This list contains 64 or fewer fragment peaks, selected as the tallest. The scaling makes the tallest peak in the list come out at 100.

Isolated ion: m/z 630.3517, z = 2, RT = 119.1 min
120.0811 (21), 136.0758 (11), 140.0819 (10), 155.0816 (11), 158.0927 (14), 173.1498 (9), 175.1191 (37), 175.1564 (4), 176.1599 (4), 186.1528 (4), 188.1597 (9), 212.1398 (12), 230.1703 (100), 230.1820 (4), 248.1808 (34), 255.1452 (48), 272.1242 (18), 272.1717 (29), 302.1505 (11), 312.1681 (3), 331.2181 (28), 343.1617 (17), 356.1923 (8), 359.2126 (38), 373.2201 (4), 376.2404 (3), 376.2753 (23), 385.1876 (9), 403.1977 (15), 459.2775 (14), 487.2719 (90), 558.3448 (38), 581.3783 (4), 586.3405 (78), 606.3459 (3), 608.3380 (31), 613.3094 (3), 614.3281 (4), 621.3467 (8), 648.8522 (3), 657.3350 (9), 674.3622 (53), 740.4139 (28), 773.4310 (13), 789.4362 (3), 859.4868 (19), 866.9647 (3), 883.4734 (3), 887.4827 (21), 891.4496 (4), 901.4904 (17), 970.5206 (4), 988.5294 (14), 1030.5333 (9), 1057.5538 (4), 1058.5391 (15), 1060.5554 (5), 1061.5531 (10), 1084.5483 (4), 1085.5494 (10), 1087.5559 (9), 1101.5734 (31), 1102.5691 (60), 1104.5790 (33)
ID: (+229.16)-EQVPGFTPR, very strong
Mods: a TMT 6/10/11-plex tag on the N-terminus | Elemental formula: C54[13C]4H91N14[15N]O16 | Monoisotopic mass: 1258.6873 Da | Error: +1.2 ppm | Bonds covered: 7 of 8 | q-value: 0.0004 | Source protein: C-1-tetrahydrofolate synthase, cytoplasmic (MTHFD1, P11586) | Protein's organism: Homo sapiens | Observed mass: 1258.689 Da
Fragment annotation: 120.08 (Imm-F), 155.08 (internal PG), 158.09 (y1-NH3+), 175.12 (y1+), 230.17 (tag ion), 255.15 (y2-NH3+), 272.17 (y2+), 302.15 (internal PGF), 331.22 (a1+), 356.19 (y3-NH3+), 359.21 (b1+), 373.22 (y3+), 403.20 (internal PGFT), 459.28 (a2+), 487.27 (b2+), 558.34 (a3+), 586.34 (b3+), 621.35 (prec-H2O++), 657.34 (y6-NH3+), 674.36 (y6+), 740.41 (b5+), 773.43 (y7+), 859.49 (a6+), 883.47 (y8-H2O+), 887.48 (b6+), 901.49 (y8+), 970.52 (b7-H2O+), 988.53 (b7+)

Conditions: The sample derives from Homo sapiens. The peptides come from proteins digested with trypsin. MS2 spectra: HCD, acquired on Q Exactive.